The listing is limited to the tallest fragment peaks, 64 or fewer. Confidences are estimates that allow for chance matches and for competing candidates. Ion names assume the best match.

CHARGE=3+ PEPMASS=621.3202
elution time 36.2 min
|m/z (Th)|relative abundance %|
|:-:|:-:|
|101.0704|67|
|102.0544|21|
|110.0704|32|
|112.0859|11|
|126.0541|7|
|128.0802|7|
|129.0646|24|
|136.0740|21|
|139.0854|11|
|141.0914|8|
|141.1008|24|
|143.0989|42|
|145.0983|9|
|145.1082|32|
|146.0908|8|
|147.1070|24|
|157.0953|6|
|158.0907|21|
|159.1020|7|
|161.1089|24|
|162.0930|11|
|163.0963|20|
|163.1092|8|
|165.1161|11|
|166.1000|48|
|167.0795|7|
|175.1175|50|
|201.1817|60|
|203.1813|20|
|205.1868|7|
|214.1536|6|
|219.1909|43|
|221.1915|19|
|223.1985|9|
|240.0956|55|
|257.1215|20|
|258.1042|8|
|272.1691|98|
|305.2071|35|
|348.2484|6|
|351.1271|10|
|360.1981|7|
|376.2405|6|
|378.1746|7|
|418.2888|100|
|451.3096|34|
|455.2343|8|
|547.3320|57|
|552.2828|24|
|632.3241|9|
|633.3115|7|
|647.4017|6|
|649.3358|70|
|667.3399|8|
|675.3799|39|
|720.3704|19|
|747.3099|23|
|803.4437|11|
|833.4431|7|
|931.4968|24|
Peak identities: {"101.0704": "imm Q", "102.0544": "imm E", "112.0859": "imm R-NH3", "158.0907": "y1-NH3", "175.1175": "y1", "272.1691": "y2", "305.2071": "cleaved tag", "418.2888": "b1", "455.2343": "y4-H3PO4", "547.3320": "b2", "552.2828": "y5-H3PO4", "647.4017": "a3", "649.3358": "y6-H3PO4", "675.3799": "b3", "720.3704": "y7-H3PO4", "747.3099": "y6", "803.4437": "b4", "833.4431": "y8-H3PO4", "931.4968": "b5"}
Candidates:
1. (itraq8)-LEQQQLAPPNS(ph)PR | 99%
Modifications: an iTRAQ 8-plex tag on the N-terminus and phosphorylation on S11 | Calculated mass: 1860.9402 Da | Protein: LD28380p (anon-WO0140519.52, Q8SWW4) | Organism: Drosophila melanogaster | Neutral mass: 1860.939 Da | Stretches of unproven order: L6-A7, P8-S11

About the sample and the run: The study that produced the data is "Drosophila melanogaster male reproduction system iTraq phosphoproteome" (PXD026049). The sample comes from Drosophila melanogaster. Recorded for this sample: material: male reproductive system (testis, accessory gland, ejaculatory duct, ejaculatory bulb); extract: TiO2 phosphopeptide enrichment; mixed conditions: Wolbachia wMel-infected and uninfected males, 3 replicates each. Proteins were subjected to digestion with trypsin. Setup: Q Exactive HF, HCD.